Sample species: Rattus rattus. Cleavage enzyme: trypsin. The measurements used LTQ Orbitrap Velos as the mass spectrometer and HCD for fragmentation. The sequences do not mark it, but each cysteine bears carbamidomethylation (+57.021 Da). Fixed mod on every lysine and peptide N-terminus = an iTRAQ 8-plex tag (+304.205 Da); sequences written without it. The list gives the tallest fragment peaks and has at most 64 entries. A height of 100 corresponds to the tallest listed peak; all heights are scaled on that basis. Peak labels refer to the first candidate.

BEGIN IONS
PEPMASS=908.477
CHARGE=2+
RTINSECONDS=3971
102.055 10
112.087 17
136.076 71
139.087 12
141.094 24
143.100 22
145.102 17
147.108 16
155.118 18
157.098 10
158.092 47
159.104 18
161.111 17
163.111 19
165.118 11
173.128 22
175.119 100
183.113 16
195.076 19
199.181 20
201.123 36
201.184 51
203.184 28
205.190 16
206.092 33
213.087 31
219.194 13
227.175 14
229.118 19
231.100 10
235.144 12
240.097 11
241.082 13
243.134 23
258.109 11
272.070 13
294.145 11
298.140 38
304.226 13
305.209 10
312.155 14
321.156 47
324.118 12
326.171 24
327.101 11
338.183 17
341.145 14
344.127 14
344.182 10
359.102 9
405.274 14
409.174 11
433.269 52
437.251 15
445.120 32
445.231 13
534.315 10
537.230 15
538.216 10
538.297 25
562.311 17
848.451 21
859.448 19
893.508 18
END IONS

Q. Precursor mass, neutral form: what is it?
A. The neutral mass is 1814.939 Da, from (m/z − 1.00728) × 2.

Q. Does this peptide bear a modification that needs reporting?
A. Yes, the following: oxidation on M3.

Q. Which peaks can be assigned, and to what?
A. E immonium at 102.055, R-NH3 immonium at 112.087, Y immonium at 136.076, y1-NH3 at 158.092, y1 at 175.119, cleaved tag at 305.209, y2-NH3 at 321.156, IET-H2O internal at 326.171, y2 at 338.183, IET internal at 344.182, a1 at 405.274, b1 at 433.269, y3 at 437.251, a2 at 534.315, y4 at 538.297, b2 at 562.311, b5-CH4SO at 859.448, y7 at 893.508

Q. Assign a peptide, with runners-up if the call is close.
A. QEM(ox)VDIIETVYR
Chance of being right: 99%